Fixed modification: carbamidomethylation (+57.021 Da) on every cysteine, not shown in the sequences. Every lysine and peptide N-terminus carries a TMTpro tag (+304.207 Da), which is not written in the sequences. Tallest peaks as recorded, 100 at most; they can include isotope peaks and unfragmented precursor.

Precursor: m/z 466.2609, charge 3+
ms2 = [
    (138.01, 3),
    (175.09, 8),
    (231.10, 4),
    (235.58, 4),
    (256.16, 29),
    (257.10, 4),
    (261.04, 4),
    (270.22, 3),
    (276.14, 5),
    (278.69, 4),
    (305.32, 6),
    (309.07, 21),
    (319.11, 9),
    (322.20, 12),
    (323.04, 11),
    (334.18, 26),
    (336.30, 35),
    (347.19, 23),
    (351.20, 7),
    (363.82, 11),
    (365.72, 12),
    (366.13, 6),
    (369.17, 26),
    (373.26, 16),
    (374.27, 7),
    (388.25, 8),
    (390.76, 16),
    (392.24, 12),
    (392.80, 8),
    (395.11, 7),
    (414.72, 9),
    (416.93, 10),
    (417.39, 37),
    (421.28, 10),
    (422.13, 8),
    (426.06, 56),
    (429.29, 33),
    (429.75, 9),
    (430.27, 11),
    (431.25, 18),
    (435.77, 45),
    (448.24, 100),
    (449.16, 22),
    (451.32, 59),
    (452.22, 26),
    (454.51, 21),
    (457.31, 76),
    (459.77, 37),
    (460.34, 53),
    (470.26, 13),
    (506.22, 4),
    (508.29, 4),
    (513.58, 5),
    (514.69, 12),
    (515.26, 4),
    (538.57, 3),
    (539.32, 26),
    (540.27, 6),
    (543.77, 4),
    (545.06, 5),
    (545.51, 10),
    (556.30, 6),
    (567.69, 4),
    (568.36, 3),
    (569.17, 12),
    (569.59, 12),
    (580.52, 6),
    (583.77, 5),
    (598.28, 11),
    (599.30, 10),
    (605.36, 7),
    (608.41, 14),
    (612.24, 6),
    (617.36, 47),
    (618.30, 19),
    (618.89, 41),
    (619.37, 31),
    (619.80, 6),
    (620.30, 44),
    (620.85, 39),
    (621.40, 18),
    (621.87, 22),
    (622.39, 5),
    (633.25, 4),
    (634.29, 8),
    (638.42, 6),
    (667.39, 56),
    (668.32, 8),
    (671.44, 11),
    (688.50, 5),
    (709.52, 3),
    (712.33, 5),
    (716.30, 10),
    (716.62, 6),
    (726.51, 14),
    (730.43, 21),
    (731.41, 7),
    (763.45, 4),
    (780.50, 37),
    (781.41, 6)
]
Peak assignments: y1 at 175.09, y3-H2O at 351.20, y6(2+) at 365.72, y3 at 369.17, b4(2+) at 390.76, b1 at 392.24, y7(2+) at 429.75, p-H2O(3+) at 460.34, y4 at 470.26, b2 at 539.32, b2 M+1 at 540.27, y5 at 617.36, y5 M+1 at 618.30, b3 at 667.39, b3 M+1 at 668.32, y6 at 730.43, y6 M+1 at 731.41, b4 at 780.50, b4 M+1 at 781.41
Assignment: SFQLFTGHR
Certainty: 0.99
Elemental formula: C58[13C]7H98N16[15N]2O16
Backbone bonds with an ion: 7 of 8
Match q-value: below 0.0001
Species: Streptomyces formicae
Neutral mass: 1395.761 Da
Residues the ladder does not order: G7-H8

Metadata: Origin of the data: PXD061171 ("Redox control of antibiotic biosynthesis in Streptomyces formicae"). Taxon: Streptomyces formicae. Sample details: material: whole-cell biomass; medium: SFM agar; time: 5 days growth. The enzyme used for digestion was trypsin. Fragment spectra were generated by CID and measured on Orbitrap Eclipse. MS2 resolution: low (0.5 m/z tolerance).